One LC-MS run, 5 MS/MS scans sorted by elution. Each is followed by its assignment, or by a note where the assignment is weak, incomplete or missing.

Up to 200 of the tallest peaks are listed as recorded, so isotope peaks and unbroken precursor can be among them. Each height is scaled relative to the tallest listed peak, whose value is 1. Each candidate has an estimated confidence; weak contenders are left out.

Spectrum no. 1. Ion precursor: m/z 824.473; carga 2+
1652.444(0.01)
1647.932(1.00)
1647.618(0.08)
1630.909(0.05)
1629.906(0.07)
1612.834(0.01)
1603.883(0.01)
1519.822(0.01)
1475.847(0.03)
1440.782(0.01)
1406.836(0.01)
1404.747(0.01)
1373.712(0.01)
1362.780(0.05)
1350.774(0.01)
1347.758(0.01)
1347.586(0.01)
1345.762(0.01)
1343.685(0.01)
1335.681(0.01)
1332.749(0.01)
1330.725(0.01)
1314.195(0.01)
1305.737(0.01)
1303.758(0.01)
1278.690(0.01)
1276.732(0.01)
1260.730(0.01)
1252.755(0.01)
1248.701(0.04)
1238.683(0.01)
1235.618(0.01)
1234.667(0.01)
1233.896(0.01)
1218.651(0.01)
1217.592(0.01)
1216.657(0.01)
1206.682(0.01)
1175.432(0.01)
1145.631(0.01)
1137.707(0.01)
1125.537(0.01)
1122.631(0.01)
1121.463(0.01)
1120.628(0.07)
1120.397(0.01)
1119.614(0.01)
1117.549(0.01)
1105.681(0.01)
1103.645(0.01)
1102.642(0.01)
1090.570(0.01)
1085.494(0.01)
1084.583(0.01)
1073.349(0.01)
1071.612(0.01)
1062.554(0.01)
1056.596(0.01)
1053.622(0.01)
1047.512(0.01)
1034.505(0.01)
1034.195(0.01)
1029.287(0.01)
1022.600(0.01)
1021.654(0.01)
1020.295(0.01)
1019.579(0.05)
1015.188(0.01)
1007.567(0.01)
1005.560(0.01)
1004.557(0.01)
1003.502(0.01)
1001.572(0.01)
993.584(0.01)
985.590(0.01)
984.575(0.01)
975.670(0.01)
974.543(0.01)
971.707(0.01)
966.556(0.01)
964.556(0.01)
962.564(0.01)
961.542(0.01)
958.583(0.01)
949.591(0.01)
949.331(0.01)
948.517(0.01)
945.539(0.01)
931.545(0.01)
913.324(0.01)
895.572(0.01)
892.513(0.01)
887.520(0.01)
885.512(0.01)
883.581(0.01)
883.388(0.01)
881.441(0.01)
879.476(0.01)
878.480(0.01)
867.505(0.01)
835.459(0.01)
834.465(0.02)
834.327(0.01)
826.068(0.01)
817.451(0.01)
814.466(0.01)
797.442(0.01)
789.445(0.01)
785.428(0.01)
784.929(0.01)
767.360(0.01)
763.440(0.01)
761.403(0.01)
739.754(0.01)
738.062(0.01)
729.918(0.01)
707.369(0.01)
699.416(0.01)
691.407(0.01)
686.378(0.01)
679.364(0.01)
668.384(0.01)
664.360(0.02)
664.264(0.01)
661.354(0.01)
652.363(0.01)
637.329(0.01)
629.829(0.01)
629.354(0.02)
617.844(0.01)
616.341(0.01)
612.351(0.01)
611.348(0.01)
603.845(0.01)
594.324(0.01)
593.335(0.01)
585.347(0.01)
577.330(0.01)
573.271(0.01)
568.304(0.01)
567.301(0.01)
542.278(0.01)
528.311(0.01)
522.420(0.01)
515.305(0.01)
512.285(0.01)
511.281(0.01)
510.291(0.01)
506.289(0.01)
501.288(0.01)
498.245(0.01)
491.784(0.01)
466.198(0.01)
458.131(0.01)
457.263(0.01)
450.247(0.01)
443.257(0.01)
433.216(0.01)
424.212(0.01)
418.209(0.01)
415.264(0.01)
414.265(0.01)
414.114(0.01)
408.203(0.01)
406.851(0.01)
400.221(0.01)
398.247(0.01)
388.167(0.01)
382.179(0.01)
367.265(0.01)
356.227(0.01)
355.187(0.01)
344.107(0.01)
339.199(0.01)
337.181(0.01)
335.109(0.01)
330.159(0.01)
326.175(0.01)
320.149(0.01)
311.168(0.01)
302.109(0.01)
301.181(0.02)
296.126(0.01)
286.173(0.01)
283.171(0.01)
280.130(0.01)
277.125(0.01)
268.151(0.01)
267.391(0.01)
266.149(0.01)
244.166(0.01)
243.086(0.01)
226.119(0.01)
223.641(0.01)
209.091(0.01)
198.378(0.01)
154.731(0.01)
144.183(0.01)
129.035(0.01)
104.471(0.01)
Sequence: ATLNKTGKAVSYLGPK
Confidence in the match: highly likely
Matched peaks:
| m/z | ion |
|---|---|
| 244.166 | y2 |
| 286.173 | b3 |
| 301.181 | y3 |
| 356.227 | internal LNK |
| 414.265 | y4 |
| 415.264 | internal KTGK |
| 443.257 | b9 2+ |
| 501.288 | y10-H2O 2+ |
| 510.291 | y10 2+ |
| 511.281 | b5-NH3 |
| 512.285 | b5-NH3 13C |
| 528.311 | b5 |
| 577.330 | y5 |
| 611.348 | b6-H2O |
| 617.844 | b12 2+ |
| 629.354 | b6 |
| 664.360 | y6 |
| 686.378 | b7 |
| 729.918 | y14-NH3 2+ |
| 797.442 | b8-NH3 |
| 814.466 | b8 |
| 834.465 | y8 |
| 867.505 | b9-H2O |
| 885.512 | b9 |
| 945.539 | y9-NH3 |
| 962.564 | y9 |
| 966.556 | b10-H2O |
| 984.575 | b10 |
| 1001.572 | y10-H2O |
| 1019.579 | y10 |
| 1071.612 | b11 |
| 1120.628 | y11 |
| 1206.682 | a12 |
| 1216.657 | b12-H2O |
| 1234.667 | b12 |
| 1330.725 | b13-NH3 |
| 1347.758 | b13 |
| 1475.847 | y14 |
| 1647.932 | prec |

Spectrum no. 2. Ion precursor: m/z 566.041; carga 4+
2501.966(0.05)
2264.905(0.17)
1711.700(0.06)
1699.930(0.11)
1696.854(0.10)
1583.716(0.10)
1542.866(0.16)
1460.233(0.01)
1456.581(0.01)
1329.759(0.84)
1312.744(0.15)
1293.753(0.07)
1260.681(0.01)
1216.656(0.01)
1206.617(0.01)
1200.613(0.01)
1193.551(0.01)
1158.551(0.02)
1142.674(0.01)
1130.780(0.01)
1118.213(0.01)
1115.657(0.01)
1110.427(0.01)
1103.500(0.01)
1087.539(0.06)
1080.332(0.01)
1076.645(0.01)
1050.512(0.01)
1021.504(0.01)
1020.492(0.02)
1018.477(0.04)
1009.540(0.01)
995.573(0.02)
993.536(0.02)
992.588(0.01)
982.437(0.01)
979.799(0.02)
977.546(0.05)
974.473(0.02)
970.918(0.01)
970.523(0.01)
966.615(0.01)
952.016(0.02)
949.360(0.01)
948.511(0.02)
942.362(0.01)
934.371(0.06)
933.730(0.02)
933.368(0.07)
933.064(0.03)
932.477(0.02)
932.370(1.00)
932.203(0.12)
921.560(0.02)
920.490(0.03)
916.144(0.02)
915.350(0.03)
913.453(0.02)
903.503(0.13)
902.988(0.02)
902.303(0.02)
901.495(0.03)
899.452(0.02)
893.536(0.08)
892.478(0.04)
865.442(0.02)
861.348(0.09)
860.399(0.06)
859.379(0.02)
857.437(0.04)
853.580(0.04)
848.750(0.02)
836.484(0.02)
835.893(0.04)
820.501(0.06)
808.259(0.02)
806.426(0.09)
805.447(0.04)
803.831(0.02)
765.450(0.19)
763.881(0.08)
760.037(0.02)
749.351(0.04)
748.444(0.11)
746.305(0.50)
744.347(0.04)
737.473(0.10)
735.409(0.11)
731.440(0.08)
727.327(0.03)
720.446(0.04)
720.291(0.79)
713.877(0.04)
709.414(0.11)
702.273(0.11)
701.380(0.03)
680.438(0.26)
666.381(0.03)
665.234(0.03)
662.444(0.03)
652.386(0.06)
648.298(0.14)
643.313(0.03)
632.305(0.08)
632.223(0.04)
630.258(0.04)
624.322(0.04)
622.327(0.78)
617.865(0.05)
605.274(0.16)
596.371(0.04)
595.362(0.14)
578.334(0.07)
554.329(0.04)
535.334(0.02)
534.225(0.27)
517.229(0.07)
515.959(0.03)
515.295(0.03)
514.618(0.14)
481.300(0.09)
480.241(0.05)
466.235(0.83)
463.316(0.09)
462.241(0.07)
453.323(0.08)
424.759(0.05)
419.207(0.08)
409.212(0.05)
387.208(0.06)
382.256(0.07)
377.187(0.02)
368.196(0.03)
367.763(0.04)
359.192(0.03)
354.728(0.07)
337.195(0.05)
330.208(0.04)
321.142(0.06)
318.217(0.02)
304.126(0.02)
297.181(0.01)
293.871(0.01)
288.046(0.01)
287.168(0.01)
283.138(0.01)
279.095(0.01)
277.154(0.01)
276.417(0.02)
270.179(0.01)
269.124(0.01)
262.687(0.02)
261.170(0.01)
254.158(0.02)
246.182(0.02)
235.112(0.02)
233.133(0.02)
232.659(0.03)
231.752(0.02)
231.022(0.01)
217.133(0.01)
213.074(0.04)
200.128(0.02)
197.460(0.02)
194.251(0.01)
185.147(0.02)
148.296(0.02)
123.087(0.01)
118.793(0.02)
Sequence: ADFRDDPDPRKVNLGVGAYR
Confidence in the match: highly likely
Matched peaks:
| m/z | ion |
|---|---|
| 254.158 | internal PR |
| 270.179 | internal LGV |
| 382.256 | internal PRK |
| 409.212 | y3 |
| 466.235 | y4 |
| 514.618 | y14 3+ |
| 534.225 | internal DFRD |
| 595.362 | internal PRKVN |
| 596.371 | internal PRKVN 13C |
| 605.274 | b5 |
| 622.327 | y6 |
| 648.298 | b11-H2O 2+ |
| 702.273 | b6-H2O |
| 720.291 | b6 |
| 735.409 | y7 |
| 763.881 | b13 2+ |
| 915.350 | b8-NH3 |
| 932.370 | b8 |
| 933.368 | b8 13C |
| 934.371 | b8 13C2 |
| 948.511 | y9 |
| 1312.744 | y12-NH3 |
| 1329.759 | y12 |
| 1696.854 | b15 |

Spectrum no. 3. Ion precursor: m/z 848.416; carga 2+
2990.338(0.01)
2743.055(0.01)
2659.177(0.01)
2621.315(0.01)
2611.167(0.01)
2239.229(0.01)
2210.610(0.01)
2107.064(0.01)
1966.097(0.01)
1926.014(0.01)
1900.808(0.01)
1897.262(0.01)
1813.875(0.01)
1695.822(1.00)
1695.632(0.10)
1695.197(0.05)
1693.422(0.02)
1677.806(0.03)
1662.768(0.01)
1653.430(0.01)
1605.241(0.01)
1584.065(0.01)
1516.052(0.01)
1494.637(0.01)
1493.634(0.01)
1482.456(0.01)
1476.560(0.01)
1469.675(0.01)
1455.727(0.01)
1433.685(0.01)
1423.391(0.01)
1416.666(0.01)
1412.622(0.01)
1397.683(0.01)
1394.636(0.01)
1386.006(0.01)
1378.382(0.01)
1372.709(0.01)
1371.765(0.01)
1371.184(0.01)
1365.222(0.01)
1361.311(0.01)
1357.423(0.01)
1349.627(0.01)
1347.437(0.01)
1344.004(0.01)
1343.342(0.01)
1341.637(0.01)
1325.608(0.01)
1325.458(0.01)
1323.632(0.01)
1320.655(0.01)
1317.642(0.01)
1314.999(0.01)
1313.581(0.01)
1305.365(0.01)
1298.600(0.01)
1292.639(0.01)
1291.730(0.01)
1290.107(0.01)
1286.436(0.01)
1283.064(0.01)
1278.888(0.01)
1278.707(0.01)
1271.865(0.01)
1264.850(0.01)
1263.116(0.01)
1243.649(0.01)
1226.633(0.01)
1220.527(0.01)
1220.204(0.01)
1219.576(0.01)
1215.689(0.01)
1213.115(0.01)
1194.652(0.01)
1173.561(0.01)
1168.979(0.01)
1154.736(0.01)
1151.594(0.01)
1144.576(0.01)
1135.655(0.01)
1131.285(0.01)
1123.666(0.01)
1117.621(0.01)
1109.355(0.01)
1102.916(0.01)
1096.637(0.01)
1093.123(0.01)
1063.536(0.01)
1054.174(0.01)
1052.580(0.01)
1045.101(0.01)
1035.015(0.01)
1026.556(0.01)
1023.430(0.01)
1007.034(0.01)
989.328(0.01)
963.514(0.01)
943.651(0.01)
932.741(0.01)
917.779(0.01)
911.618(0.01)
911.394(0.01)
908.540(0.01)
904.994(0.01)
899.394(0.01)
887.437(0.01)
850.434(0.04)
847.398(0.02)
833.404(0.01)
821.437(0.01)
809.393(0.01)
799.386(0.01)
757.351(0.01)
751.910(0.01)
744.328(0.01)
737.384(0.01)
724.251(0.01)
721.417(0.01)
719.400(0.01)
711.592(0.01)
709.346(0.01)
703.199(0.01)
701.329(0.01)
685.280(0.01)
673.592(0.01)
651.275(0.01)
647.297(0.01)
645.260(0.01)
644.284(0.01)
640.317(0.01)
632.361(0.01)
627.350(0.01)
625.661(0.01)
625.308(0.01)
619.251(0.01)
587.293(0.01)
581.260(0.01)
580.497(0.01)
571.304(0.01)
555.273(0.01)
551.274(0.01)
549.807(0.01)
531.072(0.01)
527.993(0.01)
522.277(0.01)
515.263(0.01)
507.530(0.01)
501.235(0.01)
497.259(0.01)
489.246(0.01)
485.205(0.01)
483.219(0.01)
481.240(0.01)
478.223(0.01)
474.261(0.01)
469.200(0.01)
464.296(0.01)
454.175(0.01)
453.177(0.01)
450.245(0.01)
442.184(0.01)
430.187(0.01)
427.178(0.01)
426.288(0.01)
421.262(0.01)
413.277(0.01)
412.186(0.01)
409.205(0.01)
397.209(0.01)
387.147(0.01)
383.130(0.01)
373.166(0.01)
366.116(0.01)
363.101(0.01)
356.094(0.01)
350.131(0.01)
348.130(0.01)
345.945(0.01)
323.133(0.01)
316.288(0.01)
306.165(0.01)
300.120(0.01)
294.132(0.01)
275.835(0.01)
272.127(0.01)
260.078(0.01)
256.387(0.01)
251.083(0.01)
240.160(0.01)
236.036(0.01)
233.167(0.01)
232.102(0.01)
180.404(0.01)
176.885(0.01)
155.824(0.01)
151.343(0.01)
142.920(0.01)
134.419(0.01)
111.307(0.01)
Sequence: IAVGCATRDRTVPFCS
Confidence in the match: about even
Matched peaks:
| m/z | ion |
|---|---|
| 453.177 | y4 |
| 497.259 | b6-H2O |
| 515.263 | b6 |
| 522.277 | b10 2+ |
| 809.393 | y7 |
| 887.437 | b9 |
| 1144.576 | b11 |
| 1226.633 | b12-NH3 |
| 1243.649 | b12 |
| 1394.636 | y13-H2O |
| 1412.622 | y13 |
| 1695.822 | prec |

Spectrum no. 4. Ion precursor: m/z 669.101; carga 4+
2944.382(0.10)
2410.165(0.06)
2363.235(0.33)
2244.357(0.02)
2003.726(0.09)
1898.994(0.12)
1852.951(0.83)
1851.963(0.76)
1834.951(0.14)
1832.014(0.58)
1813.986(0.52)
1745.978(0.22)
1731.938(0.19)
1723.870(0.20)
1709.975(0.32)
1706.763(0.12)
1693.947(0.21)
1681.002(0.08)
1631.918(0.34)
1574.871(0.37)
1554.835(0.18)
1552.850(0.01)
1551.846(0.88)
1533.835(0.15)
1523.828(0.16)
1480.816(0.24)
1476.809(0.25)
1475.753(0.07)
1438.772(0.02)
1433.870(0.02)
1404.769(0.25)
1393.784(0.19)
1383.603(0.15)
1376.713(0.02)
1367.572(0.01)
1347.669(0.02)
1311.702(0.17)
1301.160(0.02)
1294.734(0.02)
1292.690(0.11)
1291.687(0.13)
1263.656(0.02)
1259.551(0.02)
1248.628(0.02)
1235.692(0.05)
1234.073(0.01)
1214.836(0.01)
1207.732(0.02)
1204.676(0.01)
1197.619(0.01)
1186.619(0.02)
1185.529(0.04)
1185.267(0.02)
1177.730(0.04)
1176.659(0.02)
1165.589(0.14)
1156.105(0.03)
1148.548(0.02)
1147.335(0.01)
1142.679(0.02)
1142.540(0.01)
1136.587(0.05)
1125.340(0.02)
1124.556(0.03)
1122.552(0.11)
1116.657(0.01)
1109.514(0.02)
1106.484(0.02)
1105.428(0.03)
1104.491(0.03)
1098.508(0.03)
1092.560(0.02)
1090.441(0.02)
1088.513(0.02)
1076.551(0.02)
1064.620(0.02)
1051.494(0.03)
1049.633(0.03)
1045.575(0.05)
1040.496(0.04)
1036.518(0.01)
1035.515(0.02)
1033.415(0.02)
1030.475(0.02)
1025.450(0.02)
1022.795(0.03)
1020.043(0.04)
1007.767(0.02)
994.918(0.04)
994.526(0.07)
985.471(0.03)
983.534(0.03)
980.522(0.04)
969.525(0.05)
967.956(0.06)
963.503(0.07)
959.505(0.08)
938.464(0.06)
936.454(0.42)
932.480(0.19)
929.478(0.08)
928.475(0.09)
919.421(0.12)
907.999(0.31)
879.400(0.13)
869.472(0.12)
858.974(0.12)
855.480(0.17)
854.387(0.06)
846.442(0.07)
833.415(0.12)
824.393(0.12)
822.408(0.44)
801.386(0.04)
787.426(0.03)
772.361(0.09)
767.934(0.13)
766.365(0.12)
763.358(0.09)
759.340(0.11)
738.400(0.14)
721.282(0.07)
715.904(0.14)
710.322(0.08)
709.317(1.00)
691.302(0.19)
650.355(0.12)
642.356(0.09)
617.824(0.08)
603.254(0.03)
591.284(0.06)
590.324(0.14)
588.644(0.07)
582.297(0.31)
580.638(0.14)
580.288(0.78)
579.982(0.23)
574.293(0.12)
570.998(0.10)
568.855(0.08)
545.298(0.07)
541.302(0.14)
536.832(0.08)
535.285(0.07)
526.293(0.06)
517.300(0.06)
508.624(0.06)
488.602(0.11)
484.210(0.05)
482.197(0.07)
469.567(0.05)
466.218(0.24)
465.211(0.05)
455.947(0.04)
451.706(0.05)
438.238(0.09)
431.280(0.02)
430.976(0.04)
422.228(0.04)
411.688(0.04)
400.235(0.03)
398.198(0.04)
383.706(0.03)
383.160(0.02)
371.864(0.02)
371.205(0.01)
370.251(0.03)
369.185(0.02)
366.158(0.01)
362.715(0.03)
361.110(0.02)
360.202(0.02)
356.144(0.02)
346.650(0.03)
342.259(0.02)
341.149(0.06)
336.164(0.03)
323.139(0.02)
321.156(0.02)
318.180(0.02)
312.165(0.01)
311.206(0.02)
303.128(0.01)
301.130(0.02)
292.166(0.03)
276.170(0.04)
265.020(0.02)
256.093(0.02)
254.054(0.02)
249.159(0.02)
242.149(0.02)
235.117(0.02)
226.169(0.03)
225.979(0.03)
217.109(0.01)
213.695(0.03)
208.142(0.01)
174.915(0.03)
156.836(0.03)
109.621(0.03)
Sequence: (ac)-AAYKLVLIRHGESAWNLENRFSG
Confidence in the match: highly likely
Matched peaks:
| m/z | ion |
|---|---|
| 346.650 | y6-NH3 2+ |
| 579.982 | b15 3+ |
| 580.288 | y5 |
| 691.302 | y6-H2O |
| 709.317 | y6 |
| 710.322 | y6 13C |
| 767.934 | b14-NH3 2+ |
| 822.408 | y7 |
| 869.472 | b15 2+ |
| 919.421 | y8-NH3 |
| 936.454 | y8 |
| 1122.552 | y9 |
| 1207.732 | b10 |
| 1393.784 | b12 |
| 1480.816 | b13 |
| 1533.835 | b14-H2O |
| 1551.846 | b14 |
| 1552.850 | b14 13C |
| 1834.951 | b16-NH3 |
| 1851.963 | b16 |
| 1852.951 | b16 13C |
Another precursor seems to contribute: VREPVNAKPNWLAVGLSVG (3+, m/z 669.38): b11 1291.687, b12 1404.769, b14 1574.871, b17 1832.014

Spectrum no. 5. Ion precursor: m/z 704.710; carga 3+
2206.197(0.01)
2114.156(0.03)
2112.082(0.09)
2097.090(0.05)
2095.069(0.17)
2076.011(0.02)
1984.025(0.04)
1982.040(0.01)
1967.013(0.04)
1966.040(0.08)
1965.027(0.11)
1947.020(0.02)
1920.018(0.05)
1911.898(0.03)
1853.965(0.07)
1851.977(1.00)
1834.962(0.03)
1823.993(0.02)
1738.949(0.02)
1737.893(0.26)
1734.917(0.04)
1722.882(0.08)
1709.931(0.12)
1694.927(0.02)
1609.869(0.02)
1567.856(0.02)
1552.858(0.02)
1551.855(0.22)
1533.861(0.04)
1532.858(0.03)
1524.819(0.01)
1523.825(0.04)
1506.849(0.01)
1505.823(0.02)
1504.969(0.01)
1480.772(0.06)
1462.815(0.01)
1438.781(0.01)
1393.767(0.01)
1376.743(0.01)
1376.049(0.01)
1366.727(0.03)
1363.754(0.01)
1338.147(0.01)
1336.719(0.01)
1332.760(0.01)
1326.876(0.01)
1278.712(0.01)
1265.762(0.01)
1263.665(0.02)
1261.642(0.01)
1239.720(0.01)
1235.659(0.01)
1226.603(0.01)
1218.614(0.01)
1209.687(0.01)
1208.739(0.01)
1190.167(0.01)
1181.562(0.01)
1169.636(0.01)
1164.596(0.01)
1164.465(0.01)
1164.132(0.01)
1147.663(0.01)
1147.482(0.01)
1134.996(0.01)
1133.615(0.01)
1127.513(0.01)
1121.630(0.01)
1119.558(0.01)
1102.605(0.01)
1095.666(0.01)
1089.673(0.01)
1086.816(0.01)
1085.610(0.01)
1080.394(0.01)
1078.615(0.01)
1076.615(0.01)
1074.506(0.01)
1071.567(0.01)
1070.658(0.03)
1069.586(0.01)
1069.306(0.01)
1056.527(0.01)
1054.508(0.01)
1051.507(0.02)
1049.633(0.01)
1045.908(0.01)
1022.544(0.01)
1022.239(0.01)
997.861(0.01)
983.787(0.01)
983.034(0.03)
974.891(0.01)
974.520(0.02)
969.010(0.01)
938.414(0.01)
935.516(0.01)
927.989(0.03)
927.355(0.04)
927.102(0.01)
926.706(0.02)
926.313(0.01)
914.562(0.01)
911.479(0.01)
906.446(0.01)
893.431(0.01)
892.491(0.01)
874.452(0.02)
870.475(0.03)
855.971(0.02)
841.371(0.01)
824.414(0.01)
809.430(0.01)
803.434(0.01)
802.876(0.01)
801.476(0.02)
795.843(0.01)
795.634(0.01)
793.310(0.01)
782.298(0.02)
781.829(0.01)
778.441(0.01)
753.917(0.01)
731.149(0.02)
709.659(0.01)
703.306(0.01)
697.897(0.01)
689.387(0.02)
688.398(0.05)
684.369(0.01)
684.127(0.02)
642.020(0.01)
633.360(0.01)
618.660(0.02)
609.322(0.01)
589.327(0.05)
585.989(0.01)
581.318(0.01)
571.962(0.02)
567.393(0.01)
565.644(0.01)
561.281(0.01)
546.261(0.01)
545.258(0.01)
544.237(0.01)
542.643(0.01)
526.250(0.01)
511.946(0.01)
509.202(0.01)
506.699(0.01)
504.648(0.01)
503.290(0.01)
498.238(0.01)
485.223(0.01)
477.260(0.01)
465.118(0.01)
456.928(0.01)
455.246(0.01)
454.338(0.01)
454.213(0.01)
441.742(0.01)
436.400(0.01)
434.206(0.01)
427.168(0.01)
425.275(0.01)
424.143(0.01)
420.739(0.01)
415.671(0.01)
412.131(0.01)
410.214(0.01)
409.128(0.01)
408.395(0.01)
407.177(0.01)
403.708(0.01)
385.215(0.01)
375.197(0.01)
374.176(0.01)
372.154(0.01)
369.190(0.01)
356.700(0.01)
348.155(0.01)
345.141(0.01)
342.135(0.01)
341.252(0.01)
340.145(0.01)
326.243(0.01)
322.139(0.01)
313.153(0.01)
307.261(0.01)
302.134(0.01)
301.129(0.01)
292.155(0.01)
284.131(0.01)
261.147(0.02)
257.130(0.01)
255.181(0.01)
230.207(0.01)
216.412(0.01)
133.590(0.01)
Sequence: (ac)-AAYKLVLIRHGESAWNLE
Confidence in the match: highly likely
Matched peaks:
| m/z | ion |
|---|---|
| 261.147 | y2 |
| 301.129 | internal WN |
| 326.243 | internal LVL |
| 341.252 | internal KLV |
| 345.141 | internal GESA |
| 348.155 | b3 |
| 454.338 | internal KLVL |
| 544.237 | y4-NH3 |
| 589.327 | b5 |
| 688.398 | b6 |
| 801.476 | b7 |
| 914.562 | b8 |
| 974.520 | b17-NH3 2+ |
| 983.034 | b17 2+ |
| 1070.658 | b9 |
| 1376.743 | b12-NH3 |
| 1393.767 | b12 |
| 1462.815 | b13-H2O |
| 1523.825 | y13 |
| 1524.819 | y13 13C |
| 1533.861 | b14-H2O |
| 1551.855 | b14 |
| 1552.858 | b14 13C |
| 1834.962 | b16-NH3 |
| 1851.977 | b16 |
| 1947.020 | b17-H2O |
| 1965.027 | b17 |
| 1966.040 | b17 13C |
| 1982.040 | y17-NH3 |

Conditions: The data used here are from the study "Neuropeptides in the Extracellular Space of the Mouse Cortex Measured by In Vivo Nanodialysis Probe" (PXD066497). Organism of origin: Mus musculus. Data were acquired on peptides that had not been treated with a protease. Tandem mass spectra were obtained on timsTOF Pro.